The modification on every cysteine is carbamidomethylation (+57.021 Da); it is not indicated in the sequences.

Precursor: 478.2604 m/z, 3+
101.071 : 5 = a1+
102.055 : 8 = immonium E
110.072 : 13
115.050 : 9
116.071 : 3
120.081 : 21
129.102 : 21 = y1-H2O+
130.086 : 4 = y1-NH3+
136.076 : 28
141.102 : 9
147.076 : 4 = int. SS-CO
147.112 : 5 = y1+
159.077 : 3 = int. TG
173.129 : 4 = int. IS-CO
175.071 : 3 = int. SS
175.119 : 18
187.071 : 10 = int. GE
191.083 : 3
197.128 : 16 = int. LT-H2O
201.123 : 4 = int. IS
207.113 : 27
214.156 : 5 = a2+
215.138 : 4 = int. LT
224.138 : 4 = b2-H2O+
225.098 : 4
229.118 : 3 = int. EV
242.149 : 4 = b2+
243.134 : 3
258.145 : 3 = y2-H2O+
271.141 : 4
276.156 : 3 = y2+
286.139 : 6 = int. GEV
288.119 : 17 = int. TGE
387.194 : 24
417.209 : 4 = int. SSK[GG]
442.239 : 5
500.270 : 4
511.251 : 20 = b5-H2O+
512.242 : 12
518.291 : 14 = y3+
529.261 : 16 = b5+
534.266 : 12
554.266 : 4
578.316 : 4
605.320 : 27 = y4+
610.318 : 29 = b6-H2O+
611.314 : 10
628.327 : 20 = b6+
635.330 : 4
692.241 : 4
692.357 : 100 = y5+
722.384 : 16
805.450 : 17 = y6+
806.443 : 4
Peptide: QLTGEVISSK[GG]EK
Assignment confidence: confident, 99%
Alternatives: none
Mods: a diglycine remnant of ubiquitin on K10
Theoretical neutral mass: 1431.7569 Da
Share of listed intensity explained: 61%
Cleavages seen: 8 of 11
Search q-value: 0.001
From protein: Neurobeachin-like protein 2 (Nbeal2, Q6ZQA0)
Position in protein: 154-165
Organism: Mus musculus
Observed mass: 1431.759 Da

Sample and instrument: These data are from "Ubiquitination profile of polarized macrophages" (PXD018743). The specimen is from Mus musculus. Experimental condition: material: macrophages; treatment: interleukin-4; extract: K-ε-GG ubiquitin remnant peptide enrichment. Proteins were subjected to digestion with trypsin. MS/MS on Q Exactive, fragmentation by HCD.